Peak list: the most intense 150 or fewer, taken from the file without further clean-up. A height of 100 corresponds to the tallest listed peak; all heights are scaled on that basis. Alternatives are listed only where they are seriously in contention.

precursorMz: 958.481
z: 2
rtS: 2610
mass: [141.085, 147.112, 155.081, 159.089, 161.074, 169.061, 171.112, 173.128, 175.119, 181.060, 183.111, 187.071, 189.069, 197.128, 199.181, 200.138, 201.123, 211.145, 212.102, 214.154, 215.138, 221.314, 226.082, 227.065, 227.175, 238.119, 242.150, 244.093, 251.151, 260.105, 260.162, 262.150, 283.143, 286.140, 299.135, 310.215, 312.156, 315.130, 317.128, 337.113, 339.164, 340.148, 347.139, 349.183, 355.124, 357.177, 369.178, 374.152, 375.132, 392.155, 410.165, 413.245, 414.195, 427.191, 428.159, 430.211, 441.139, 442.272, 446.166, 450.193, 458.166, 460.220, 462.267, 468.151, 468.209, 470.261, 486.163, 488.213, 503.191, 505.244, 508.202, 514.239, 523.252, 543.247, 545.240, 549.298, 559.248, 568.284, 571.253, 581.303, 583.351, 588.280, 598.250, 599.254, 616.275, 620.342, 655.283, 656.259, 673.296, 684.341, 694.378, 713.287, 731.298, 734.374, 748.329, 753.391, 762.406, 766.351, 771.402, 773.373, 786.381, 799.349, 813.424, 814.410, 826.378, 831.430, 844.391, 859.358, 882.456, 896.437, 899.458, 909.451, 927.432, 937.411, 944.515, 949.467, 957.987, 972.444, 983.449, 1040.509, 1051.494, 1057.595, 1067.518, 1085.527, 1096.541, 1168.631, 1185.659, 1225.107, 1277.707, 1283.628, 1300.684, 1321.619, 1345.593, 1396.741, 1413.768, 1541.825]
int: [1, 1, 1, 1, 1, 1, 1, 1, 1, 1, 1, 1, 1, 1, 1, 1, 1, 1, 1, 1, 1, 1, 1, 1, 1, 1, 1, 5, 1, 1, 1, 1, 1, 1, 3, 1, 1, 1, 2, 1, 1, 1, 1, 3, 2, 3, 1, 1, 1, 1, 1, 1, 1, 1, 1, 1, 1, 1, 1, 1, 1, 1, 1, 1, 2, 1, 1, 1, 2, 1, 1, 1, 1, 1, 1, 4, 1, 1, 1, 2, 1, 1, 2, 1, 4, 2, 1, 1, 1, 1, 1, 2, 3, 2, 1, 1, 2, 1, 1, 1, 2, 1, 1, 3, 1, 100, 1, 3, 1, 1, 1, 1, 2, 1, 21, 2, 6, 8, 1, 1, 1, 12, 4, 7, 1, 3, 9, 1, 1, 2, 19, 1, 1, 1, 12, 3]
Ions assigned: 161.074 -> int. GM-CO, 169.061 -> b2-H2O, 173.128 -> int. SL-CO, 175.119 -> y1, 183.111 -> int. SL-H2O, 187.071 -> b2, 189.069 -> int. GM, 199.181 -> int. LI-CO, 201.123 -> int. SL, 211.145 -> int. IP, 212.102 -> int. PN, 214.154 -> int. QL-CO, 226.082 -> b3-H2O, 227.175 -> int. LI, 242.150 -> int. QL, 244.093 -> b3, 260.105 -> int. MQ, 262.150 -> y2, 317.128 -> int. GMQ, 347.139 -> a4, 349.183 -> y3, 357.177 -> int. QLD, 375.132 -> b4, 430.211 -> int. GMQL, 446.166 -> int. EGMQ, 462.267 -> y4, 470.261 -> int. LDQL, 486.163 -> b5-NH3, 488.213 -> int. MQLD, 503.191 -> b5, 549.298 -> y5, 588.280 -> a6, 616.275 -> b6, 713.287 -> b7-H2O, 731.298 -> b7, 734.374 -> y7, 762.406 -> y14-H2O(2+), 813.424 -> y8-H2O, 814.410 -> y8-NH3, 831.430 -> y8, 859.358 -> b8, 944.515 -> y9, 949.467 -> parent-H2O(2+), 972.444 -> b9, 1057.595 -> y10, 1067.518 -> b10-H2O, 1085.527 -> b10, 1168.631 -> y11-NH3, 1185.659 -> y11, 1300.684 -> y12, 1396.741 -> y13-NH3, 1413.768 -> y13, 1541.825 -> y14
Peptide candidates:
- GEGMQLDQLIPNASLSSR	secure
Mods: none | Precursor neutral mass: 1914.947 Da | Order not fixed by the main ion series: G1-E2, N12-A13

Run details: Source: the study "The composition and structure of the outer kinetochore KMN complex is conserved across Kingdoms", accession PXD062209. Origin (species): Arabidopsis thaliana. The sample: material: cell suspension culture; extract: GSrhino affinity purification, on-bead digest. Digestion of the proteins employed trypsin. Mass spectrometer used: Q Exactive.